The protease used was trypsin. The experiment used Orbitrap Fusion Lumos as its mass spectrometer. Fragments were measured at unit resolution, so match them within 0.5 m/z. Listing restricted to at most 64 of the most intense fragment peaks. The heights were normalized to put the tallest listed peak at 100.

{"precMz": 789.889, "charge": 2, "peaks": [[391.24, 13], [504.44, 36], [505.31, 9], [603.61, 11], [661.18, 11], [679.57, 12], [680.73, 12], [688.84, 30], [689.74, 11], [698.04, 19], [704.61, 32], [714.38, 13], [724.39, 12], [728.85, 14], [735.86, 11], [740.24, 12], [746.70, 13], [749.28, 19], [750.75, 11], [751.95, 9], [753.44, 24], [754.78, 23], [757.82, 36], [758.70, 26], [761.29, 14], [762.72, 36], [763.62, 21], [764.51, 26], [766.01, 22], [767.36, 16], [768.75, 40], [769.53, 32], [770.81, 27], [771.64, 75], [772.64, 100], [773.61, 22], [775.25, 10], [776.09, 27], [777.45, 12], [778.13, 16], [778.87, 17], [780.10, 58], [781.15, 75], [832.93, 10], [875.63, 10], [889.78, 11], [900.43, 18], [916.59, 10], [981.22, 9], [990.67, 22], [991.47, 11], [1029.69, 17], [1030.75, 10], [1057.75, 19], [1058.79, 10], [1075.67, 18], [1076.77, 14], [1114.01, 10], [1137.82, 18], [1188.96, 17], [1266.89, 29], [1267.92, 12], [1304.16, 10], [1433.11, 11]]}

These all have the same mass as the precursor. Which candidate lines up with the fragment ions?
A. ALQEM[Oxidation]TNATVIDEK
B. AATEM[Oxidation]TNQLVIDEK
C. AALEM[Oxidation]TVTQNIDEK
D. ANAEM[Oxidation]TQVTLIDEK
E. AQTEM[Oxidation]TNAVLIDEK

Select A (ALQEM[Oxidation]TNATVIDEK).

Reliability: 0.99
Fragment annotation: y3 = 391.24; y4 = 504.44; y4 13C = 505.31; y5 = 603.61; y12^2+ = 698.04; y6 = 704.61; y13^2+ = 754.78; p-H2O^2+ = 781.15; b8 = 875.63; y8 = 889.78; y9 = 990.67; b10-H2O = 1057.75; b10-H2O 13C = 1058.79; b10 = 1075.67; b10 13C = 1076.77; y10 = 1137.82; y11 = 1266.89; y11 13C = 1267.92